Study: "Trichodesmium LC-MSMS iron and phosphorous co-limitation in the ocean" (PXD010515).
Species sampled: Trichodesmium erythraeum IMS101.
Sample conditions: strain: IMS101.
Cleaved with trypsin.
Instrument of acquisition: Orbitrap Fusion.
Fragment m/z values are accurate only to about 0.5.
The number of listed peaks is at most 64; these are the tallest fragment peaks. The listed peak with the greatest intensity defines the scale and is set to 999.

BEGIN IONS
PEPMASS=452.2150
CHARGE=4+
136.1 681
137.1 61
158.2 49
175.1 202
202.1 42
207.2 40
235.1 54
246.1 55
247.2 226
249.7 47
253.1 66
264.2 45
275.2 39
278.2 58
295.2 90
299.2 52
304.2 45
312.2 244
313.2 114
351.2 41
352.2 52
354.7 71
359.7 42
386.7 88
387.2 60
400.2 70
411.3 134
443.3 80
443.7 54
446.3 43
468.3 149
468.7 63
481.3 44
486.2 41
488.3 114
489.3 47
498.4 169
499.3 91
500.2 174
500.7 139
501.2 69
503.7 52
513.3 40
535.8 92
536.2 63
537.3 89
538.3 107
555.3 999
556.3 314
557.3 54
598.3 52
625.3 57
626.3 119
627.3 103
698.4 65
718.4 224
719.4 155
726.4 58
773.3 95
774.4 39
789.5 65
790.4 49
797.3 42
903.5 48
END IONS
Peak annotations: 136.1: imm(Y), 175.1: y1, 249.7: y4 2+, 264.2: a2, 278.2: y5 2+, 295.2: y2-NH3, 312.2: y2, 359.7: y6 2+, 411.3: y3, 443.3: b7-H2O 2+ or y8-H2O 2+, 481.3: y4-NH3, 488.3: b4-H2O, 498.4: y4, 535.8: b9-H2O 2+, 537.3: y5-H2O, 538.3: y5-NH3, 555.3: y5, 556.3: y5 iso1, 625.3: b5-H2O, 626.3: b10 2+ or b5-NH3, 698.4: b12 2+, 718.4: y6, 773.3: b6-NH3, 774.4: b6-NH3 iso1, 789.5: y7
Ranking:
1. QYVDHM[Oxidation]LNAYGSVHR (prob. 99%)
Elemental formula: C78H116N24O24S | Monoisotopic mass: 1804.8315 Da | Share of listed intensity explained: 60% | Cleavages seen: 7 of 14 | Protein: Aminotransferase, class V (Tery_0201, Q119Y4) | Precursor neutral mass: 1804.831 Da